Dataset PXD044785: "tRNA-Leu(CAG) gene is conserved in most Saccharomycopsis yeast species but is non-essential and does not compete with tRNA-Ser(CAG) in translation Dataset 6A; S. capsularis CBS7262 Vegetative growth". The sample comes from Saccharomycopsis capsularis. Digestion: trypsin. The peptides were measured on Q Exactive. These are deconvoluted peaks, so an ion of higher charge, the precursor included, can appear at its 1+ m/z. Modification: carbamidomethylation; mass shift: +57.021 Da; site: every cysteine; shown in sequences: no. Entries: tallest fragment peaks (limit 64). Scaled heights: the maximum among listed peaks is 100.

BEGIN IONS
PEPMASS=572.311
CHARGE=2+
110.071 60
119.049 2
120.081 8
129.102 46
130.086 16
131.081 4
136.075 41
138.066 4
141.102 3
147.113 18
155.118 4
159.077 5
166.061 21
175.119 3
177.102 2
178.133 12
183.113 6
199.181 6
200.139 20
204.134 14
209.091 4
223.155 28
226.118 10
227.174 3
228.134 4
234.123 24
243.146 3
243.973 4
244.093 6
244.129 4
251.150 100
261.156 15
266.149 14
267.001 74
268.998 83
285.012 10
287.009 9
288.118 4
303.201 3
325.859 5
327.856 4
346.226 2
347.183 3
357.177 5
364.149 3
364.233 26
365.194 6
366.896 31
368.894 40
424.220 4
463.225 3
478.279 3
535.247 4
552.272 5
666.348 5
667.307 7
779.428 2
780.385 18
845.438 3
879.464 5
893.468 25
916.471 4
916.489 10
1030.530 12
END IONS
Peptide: LHIIDQYNK [secure, 99%]
Mods: none
Formula: C52H82N14O15
Source protein: ATP-dependent RNA helicase DBP9 (DASC09_031840, A0AAV5QM92)
Precursor neutral mass: 1142.607 Da
Residues whose order the peaks leave open: none
Fragment assignments:
110.071: immonium H
129.102: y1-H2O
130.086: y1-NH3
136.075: immonium Y
147.113: y1
199.181: int(II-CO)
223.155: a2
227.174: int(II)
243.146: y2-H2O
244.093: int(DQ)
244.129: y2-NH3
251.150: b2
261.156: y2
346.226: b3-H2O
357.177: int(IDQ)
364.233: b3
424.220: y3
535.247: y4-NH3
552.272: y4
667.307: y5
780.385: y6
893.468: y7
1030.530: y8